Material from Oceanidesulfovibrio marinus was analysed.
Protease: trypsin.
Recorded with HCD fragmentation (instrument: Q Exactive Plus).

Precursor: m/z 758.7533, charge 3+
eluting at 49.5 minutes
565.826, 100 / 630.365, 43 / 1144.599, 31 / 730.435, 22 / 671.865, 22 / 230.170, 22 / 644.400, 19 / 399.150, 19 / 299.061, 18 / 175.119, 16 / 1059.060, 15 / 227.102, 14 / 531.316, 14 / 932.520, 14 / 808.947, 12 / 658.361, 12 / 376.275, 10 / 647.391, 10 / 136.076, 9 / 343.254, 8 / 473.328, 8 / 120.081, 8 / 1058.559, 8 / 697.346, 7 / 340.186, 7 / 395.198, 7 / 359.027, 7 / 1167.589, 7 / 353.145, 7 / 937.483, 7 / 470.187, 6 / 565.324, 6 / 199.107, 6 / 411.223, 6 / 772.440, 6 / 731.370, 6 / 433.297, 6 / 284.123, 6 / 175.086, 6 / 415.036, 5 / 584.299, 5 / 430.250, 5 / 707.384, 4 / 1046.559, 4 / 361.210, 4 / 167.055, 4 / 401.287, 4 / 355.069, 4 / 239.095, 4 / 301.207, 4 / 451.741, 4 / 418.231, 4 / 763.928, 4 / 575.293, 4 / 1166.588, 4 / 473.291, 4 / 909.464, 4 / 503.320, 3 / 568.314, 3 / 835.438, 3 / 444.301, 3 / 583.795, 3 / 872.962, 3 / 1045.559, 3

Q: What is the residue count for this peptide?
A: Length: 15 residues.

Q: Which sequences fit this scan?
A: (+229.16)-AELDK(+229.16)DPDAIW(+31.99)EILR [good, 90%]

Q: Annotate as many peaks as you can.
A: 175.119 -> y1; 230.170 -> intact tag; 284.123 -> internal PDA; 301.207 -> b1; 399.150 -> internal DPDA; 401.287 -> y3; 430.250 -> b2; 565.826 -> b6²⁺; 630.365 -> a4; 658.361 -> b4; 671.865 -> b8²⁺; 707.384 -> b9²⁺; 731.370 -> y5-NH3; 763.928 -> b10²⁺; 808.947 -> y11²⁺; 872.962 -> b11²⁺; 932.520 -> y7; 937.483 -> b12²⁺; 1144.599 -> y9

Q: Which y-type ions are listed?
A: y1, y3, y7, y9 and y11.